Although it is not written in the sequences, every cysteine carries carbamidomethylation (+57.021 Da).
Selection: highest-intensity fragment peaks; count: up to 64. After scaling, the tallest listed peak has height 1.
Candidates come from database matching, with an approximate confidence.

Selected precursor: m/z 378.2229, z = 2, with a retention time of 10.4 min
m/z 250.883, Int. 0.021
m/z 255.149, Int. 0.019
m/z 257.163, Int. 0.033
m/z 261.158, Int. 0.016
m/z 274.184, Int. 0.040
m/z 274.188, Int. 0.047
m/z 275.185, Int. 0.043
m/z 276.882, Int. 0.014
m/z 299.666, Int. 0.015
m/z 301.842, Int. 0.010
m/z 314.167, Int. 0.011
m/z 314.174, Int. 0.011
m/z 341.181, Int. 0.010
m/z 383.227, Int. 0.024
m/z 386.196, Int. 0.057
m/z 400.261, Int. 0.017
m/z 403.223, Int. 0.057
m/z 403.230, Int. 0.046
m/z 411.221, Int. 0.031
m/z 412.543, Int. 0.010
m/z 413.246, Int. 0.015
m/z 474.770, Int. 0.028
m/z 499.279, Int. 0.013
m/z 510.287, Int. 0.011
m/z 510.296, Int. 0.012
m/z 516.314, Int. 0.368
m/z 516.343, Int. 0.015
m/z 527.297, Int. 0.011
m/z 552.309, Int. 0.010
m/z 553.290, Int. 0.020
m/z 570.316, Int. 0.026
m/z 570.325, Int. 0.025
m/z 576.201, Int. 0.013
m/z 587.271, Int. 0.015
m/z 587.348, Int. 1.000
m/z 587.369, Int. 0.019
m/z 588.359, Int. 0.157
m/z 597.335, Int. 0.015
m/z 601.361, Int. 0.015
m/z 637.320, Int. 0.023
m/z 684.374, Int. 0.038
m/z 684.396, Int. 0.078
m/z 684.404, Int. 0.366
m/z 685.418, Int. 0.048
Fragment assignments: 274.19 = y2 | 403.23 = y3 | 516.31 = y4 | 587.35 = y5 | 684.40 = y6 | 257.16 = y2-17 | 570.33 = y5-17 | 411.22 = internal PAIE | 510.30 = internal PAIEV
What it could be:
#1 APAIEVR [99%]
PTMs: none; Formula: C33H58N10O10; Explained intensity: 67%; Source protein: Small ribosomal subunit protein uS7 (rpsG, Q9A3K3); Residues: 71-77; Observed mass: 754.431 Da; Residues the ladder does not order: V6-R7

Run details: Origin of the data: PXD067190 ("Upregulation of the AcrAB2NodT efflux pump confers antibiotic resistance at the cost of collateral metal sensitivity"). The specimen is from Caulobacter vibrioides. Experimental condition: material: whole cells (total protein fraction). For digestion, trypsin was used. The measurements were made on timsTOF Pro.